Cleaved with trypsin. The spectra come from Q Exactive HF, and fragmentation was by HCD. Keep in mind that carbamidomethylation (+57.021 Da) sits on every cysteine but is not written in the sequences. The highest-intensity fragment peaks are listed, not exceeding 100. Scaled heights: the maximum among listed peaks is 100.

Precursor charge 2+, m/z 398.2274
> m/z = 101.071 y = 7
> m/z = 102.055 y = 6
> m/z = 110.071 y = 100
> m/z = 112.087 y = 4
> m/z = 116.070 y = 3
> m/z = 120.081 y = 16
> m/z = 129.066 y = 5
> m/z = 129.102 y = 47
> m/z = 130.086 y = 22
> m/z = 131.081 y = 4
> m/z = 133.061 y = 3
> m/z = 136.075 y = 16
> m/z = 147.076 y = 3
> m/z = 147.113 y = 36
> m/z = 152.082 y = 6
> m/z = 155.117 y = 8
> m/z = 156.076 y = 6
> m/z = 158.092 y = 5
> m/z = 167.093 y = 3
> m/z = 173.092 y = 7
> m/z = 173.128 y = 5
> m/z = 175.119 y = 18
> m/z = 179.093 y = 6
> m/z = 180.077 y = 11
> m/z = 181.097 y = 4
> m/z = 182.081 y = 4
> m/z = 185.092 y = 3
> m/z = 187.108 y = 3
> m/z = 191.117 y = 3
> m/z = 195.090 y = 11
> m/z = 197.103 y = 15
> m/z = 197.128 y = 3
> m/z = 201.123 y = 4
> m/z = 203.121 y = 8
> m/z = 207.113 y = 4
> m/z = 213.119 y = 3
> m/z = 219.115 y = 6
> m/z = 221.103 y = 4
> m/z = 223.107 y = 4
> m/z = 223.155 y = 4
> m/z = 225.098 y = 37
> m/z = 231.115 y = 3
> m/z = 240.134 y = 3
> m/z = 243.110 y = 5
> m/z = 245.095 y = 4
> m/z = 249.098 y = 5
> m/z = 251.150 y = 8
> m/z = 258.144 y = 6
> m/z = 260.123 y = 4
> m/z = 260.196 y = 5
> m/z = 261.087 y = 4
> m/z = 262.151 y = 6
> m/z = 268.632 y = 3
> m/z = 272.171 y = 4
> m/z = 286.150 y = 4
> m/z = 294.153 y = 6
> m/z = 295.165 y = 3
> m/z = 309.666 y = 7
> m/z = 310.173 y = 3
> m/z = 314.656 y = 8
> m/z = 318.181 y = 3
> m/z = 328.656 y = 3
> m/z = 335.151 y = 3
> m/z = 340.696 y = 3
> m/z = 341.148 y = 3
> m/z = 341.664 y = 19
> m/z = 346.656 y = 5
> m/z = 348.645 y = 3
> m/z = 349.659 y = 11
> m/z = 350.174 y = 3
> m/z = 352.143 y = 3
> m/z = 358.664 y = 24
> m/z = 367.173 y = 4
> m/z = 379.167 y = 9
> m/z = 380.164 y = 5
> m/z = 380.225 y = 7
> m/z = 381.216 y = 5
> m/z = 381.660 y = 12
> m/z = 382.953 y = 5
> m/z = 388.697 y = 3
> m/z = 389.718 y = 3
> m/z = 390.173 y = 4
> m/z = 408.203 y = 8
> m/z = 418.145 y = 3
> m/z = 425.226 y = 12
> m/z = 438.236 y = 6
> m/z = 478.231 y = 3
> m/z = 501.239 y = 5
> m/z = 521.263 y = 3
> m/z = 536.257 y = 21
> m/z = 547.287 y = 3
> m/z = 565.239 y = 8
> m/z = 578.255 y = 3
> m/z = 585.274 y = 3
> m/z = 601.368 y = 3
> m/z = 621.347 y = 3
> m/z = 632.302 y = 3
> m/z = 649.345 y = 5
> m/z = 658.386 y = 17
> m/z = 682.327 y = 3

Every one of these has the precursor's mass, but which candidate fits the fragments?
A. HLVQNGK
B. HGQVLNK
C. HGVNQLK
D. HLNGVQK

Chosen: C (HGVNQLK). Matched ions (b and y): 5 for A, 5 for B, 10 for C and 4 for D.

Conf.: highly likely
Explained peaks:
* 101.071 = imm(Q)
* 110.071 = imm(H)
* 129.102 = y(1)-H2O
* 130.086 = y(1)-NH3
* 147.113 = y(1)
* 167.093 = a(2)
* 195.090 = b(2)
* 260.123 = b(5)-NH3++
* 260.196 = y(2)
* 268.632 = b(5)++
* 294.153 = b(3)
* 389.718 = parent-NH3++
* 408.203 = b(4)
* 536.257 = b(5)
* 601.368 = y(5)
* 621.347 = a(6)
* 649.345 = b(6)
* 658.386 = y(6)